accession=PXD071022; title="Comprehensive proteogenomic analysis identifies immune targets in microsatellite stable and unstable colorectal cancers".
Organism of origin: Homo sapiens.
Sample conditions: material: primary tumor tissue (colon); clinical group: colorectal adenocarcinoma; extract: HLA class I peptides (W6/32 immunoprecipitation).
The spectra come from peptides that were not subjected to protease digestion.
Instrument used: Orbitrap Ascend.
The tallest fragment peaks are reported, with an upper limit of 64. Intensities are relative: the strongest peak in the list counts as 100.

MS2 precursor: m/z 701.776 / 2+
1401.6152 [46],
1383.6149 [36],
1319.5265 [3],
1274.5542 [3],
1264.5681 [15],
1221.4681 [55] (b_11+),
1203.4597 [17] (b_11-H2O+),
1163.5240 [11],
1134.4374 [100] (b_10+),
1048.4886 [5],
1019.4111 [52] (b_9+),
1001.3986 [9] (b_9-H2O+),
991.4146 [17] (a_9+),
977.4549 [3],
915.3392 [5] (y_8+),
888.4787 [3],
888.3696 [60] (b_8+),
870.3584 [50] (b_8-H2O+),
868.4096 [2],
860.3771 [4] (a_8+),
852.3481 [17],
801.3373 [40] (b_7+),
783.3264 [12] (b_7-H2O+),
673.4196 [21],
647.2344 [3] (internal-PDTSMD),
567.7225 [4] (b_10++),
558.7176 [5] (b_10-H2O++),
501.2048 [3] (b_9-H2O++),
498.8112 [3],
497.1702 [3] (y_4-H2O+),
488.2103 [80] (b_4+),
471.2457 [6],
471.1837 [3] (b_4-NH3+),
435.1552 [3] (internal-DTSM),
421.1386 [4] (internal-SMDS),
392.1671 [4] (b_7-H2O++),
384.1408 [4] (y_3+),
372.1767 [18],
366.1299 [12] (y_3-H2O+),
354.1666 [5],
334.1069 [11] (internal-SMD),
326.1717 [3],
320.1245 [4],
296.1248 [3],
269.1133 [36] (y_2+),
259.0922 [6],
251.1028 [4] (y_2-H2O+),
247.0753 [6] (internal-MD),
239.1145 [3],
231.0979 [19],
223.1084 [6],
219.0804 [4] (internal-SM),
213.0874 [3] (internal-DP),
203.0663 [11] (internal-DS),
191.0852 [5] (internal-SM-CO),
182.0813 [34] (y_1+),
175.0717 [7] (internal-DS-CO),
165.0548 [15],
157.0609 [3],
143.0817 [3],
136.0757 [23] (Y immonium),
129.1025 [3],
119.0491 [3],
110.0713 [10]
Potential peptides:
1) RSEDPDTSMDSY [almost certain, 99%]
Mods: none
Elemental formula: C55H83N15O26S
Monoisotopic mass: 1401.5354 Da
Share of listed intensity explained: 71%
Bond coverage: 6 of 11
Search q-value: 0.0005
Protein's organism: Homo sapiens
Precursor neutral mass: 1401.537 Da
Residues the ladder does not order: R1-D4, P5-T7